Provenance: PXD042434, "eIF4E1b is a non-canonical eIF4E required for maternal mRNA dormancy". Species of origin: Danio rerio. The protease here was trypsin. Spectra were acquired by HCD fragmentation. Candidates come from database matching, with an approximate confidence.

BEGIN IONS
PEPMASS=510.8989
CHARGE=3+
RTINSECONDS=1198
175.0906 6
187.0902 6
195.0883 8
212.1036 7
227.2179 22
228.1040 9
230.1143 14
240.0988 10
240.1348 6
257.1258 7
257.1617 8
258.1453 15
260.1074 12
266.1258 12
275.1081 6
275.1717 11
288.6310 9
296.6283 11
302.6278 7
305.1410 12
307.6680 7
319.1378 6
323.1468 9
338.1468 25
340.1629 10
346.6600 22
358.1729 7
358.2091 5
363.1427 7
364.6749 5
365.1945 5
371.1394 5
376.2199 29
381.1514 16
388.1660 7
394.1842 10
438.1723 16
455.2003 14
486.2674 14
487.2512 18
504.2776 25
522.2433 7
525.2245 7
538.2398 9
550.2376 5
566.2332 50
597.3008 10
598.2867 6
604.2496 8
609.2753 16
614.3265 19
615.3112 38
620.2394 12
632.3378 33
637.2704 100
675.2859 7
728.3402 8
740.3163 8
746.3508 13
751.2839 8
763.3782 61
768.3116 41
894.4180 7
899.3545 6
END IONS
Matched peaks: y2 +QK = 275.1717; y3 +T = 376.2199; y4 +Q = 504.2776; y5 +Q = 632.3378; y6 +M = 763.3782; y7 +M = 894.4180; b3 +DQH = 381.1514; b4 +G = 438.1723; b5 +Q = 566.2332; b6 +A = 637.2704; b6^2 = 319.1378; b7 +M = 768.3116; b8 +M = 899.3545; y2-18 = 257.1617; y2-17 = 258.1453; y3-18 = 358.2091; y4-18 = 486.2674; y4-17 = 487.2512; y5-18 = 614.3265; y5-17 = 615.3112; y5-18^2 = 307.6680; y6-17 = 746.3508; b3-18 = 363.1427; b5-17^2 = 275.1081; b6-17 = 620.2394; b7-17 = 751.2839; a5 = 538.2398; a6 = 609.2753; a7 = 740.3163; int(HG) = 195.0883; int(QT-18) = 212.1036; int(QT) = 230.1143; int(QQ) = 257.1258; int(MQ) = 260.1074; int(QH) = 266.1258; int(QHG) = 323.1468; int(QQT-18) = 340.1629; int(QQT) = 358.1729; int(MQQ) = 388.1660; int(HGQA) = 394.1842
Peptide: DQHGQAMMQQTQK, 0.99
Formula: C60H99N21O22S2
Precursor mass error: +2.2 ppm
Cleavages seen: 9 of 12
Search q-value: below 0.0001
Source protein: Serpin B6 (serpinb14, E7EXC4)
Position in protein: 90-102
Residues whose order the peaks leave open: D1-H3, Q12-K13